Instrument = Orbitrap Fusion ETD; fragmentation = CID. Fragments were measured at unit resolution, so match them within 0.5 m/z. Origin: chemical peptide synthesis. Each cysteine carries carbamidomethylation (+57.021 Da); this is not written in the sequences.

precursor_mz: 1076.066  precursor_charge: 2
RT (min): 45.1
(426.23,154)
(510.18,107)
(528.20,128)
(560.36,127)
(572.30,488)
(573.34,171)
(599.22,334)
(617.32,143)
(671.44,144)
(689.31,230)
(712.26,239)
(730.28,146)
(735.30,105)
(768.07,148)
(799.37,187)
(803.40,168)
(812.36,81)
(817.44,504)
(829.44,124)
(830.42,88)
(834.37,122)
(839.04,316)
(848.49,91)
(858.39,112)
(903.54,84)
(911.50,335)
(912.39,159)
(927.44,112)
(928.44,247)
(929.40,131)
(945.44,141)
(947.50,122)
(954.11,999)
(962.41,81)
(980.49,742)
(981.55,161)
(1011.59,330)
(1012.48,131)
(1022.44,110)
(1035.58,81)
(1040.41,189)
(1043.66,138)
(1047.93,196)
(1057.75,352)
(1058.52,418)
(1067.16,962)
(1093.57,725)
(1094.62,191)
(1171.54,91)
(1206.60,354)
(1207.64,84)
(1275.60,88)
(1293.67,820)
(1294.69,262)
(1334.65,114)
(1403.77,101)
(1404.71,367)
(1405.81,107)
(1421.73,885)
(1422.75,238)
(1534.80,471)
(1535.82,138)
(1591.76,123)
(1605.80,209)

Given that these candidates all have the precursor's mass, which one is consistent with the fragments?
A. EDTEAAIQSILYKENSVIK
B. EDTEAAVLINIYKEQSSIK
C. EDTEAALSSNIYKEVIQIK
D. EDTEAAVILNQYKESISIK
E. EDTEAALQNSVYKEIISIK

Option A.

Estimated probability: 99%
Ions assigned: 954.11 (y17++) | 1067.16 (prec-H2O++) | 1421.73 (y12) | 1293.67 (y11) | 980.49 (y8) | 1093.57 (y9) | 817.44 (y7) | 1534.80 (y13) | 1058.52 (b10) | 1404.71 (y12-NH3) | 1206.60 (y10) | 599.22 (b6-H2O) | 1011.59 (y18++) | 839.04 (y15++) | 1294.69 (y11 13C) | 712.26 (b7-H2O) | 1422.75 (y12 13C) | 689.31 (y6) | 1605.80 (y14) | 1094.62 (y9 13C) | 1040.41 (b10-H2O) | 799.37 (y7-H2O) | 803.40 (y14++) | 981.55 (y8 13C) | 768.07 (y13++) | 730.28 (b7) | 617.32 (b6) | 945.44 (b9) | 1535.82 (y13 13C) | 528.20 (b5-H2O) | 560.36 (y5) | 1591.76 (b14) | 1334.65 (b12) | 858.39 (b8) | 927.44 (b9-H2O) | 1405.81 (y12-NH3 13C) | 1403.77 (y12-H2O) | 1171.54 (b11) | 903.54 (y16++) | 1207.64 (y10 13C)